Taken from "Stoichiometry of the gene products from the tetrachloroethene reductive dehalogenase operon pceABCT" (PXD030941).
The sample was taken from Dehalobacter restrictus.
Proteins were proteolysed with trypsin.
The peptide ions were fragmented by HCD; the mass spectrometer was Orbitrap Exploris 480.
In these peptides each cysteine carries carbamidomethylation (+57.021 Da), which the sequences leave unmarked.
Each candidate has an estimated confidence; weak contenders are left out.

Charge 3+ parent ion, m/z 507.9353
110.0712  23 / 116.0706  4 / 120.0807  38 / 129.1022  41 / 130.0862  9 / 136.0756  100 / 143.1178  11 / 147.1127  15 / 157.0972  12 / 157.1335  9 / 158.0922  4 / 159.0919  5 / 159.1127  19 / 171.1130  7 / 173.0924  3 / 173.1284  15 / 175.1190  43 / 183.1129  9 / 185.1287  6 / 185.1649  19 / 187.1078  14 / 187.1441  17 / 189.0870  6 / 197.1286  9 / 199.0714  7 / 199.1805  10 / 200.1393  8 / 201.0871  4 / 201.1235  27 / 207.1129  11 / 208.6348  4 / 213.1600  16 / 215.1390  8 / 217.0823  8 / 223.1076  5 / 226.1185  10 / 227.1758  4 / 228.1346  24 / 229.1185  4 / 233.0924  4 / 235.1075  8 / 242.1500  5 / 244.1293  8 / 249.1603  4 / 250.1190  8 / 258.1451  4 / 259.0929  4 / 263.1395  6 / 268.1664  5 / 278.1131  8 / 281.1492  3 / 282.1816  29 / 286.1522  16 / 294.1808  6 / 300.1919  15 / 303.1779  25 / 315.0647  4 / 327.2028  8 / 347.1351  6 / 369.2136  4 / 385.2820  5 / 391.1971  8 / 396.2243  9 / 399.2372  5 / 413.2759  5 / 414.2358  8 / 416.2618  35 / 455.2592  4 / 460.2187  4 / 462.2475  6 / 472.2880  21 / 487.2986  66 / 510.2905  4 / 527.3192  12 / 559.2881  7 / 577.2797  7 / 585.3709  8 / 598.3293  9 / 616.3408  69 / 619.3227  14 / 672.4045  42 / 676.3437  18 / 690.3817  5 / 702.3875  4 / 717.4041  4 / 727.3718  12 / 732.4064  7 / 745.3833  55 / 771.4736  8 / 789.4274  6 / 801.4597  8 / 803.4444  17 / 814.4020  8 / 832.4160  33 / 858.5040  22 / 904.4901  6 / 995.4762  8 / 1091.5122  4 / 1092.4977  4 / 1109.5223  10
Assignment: ISVINYSEEALQR - confident, 99%
Chemical formula: C66H108N18O23; Calculated mass: 1520.7835 Da; Precursor mass error: +0.4 ppm; Explained intensity: 59%; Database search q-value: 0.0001
What each peak is: Imm-Y (136.08); int. AL-CO (157.13); y1-NH3+ (158.09); int. SV-CO (159.11); int. EA-CO (173.09); a2+ (173.13); y1+ (175.12); b2-H2O+ (183.11); int. AL (185.13); int. VI-CO (185.16); int. SV (187.11); int. SE-CO (189.09); int. SE-H2O (199.07); int. EA (201.09); b2+ (201.12); y3++ (208.63); int. VI (213.16); int. SE (217.08); int. LQ (242.15); int. NY-CO (250.12); int. EE (259.09); int. NY (278.11); b3-H2O+ (282.18); y2-NH3+ (286.15); b3+ (300.19); y2+ (303.18); int. VIN (327.20); a4+ (385.28); int. INY (391.20); y3-NH3+ (399.24); b4+ (413.28); int. SVIN (414.24); y3+ (416.26); y4+ (487.30); b5-NH3+ (510.29); b5+ (527.32); y5-H2O+ (598.33); y5+ (616.34); b6+ (690.38); y6-H2O+ (727.37); y6+ (745.38); y7-H2O+ (814.40); y7+ (832.42); y8+ (995.48); y9-H2O+ (1091.51); y9-NH3+ (1092.50); y9+ (1109.52)
Apparently also in the isolation window: GGLIVDVGMR, charge 2, m/z 508.78; its peaks: b3+ (228.13); y4+ (462.25); y5+ (577.28); y6+ (676.34); y7+ (789.43)